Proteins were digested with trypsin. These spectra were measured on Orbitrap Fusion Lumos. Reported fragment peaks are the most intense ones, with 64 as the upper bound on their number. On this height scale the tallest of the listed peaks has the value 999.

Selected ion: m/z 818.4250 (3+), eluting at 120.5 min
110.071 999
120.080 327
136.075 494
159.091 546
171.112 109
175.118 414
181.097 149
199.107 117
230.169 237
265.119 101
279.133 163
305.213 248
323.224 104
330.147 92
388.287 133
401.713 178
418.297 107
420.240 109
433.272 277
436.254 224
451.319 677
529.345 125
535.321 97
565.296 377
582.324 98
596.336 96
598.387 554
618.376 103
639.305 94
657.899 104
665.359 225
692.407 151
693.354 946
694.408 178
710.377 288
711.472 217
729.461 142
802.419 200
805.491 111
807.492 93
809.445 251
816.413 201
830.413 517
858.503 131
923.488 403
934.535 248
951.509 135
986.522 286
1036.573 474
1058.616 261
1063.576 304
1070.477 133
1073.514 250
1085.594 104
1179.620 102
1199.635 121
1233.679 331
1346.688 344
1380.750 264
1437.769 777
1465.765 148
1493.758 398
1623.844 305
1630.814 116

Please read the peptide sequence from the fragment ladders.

Precursor m/z 818.4250, charge 3+, neutral mass 2452.253 Da.

y ladder, starting at 19.018 for water plus a proton, read from the C-terminus:
y1 175.118: +156.100 = R
y 529.345: +354.227 = a gap, left open
y 692.407: +163.062 = Y
y 805.491: +113.084 = L/I
y 934.535: +129.044 = E
y 1063.576: +129.041 = E
y 1233.679: +170.103 = a gap consistent with A + V, or G + L/I
y 1380.750: +147.071 = F
y 1437.769: +57.019 = G
y 1623.844: +186.075 = W
Whole peptide (MH+) minus the last y ion: 829.42 = a gap, left open

b ladder from the N-terminus, baseline proton = 1.007:
b1 436.254: +435.247 = M with the terminal +304.21
b2 565.296: +129.042 = E
b3 693.354: +128.058 = Q
b4 830.413: +137.059 = H
b6 1073.514: +243.101 = a gap consistent with D + Q, or E + N, or G + W

Combined: [TMTpro]-MEQHWGF<170.103>EELY<354.227>R. These steps give only the mass of each gap. L stands for leucine or isoleucine, which have the same mass.

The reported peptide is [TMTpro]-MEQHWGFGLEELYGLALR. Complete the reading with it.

170.103 Da is GL, whose residues add up to 170.106.
354.227 Da is GLAL, whose residues add up to 354.227.
Calculated mass 2452.253 Da; observed 2452.253 Da.

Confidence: 0.99
Assignments:
110.071 H immonium
693.354 b3
1437.769 y13
159.091 W immonium
830.413 b4
136.075 Y immonium
175.118 y1
565.296 b2
1233.679 y11
120.080 F immonium
1623.844 y14
1063.576 y9
710.377 y13-H2O 2+
1380.750 y12
1073.514 b6
305.213 whole tag
934.535 y8
665.359 a3
436.254 b1
802.419 a4
692.407 y6
529.345 y5
805.491 y7
171.112 GL internal
639.305 b8 2+